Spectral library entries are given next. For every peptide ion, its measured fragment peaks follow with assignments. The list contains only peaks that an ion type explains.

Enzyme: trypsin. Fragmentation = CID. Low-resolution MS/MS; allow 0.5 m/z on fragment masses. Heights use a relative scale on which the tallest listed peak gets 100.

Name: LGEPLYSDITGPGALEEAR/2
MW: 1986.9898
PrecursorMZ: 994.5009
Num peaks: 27
504.18 7 y4
617.33 13 y5
673.42 13 b6
836.06 15 y16-H2O++
842.50 43 y8
843.54 7 y8 isotope
845.08 100 y16++
875.49 11 b8
899.50 83 y9
900.53 13 y9 isotope
909.65 8 y17++
1000.64 22 y10
1001.55 9 y10 isotope
1071.51 15 b10-H2O
1089.63 20 b10
1113.72 40 y11
1114.65 17 y11 isotope
1128.63 8 b11-H2O
1146.61 14 b11
1228.69 21 y12
1229.77 9 y12 isotope
1315.69 56 y13
1316.66 14 y13 isotope
1371.73 8 b14
1478.71 23 y14
1479.71 9 y14 isotope
1484.81 7 b15
Estimated confidence: 99%

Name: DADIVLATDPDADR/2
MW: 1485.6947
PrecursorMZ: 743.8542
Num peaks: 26
302.11 9 b3
387.15 8 a4
415.06 19 b4
486.24 8 a5
496.21 7 b5-H2O
514.23 39 b5
573.20 60 y5
599.39 6 a6
627.32 55 b6
680.44 6 b7-H2O
688.27 72 y6
698.36 62 b7
699.35 6 b7 isotope
734.75 28 prec-H2O++
771.27 9 y7-H2O
781.37 22 b8-H2O
789.38 100 y7
790.38 7 y7 isotope
799.35 50 b8
860.38 100 y8
861.36 6 y8 isotope
896.42 15 b9-H2O
914.41 21 b9
955.49 23 y9-H2O
973.46 78 y9
1072.56 30 y10
Estimated confidence: 98%

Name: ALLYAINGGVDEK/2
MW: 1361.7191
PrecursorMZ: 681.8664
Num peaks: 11
391.15 23 y3
490.26 15 y4
589.81 26 y11++
604.18 32 y6
672.55 100 prec-H2O++
718.48 26 y7
831.59 19 y8
902.55 18 y9
972.72 23 b10
1047.57 18 y10-H2O
1048.49 14 y10-H2O isotope
Estimated confidence: 99%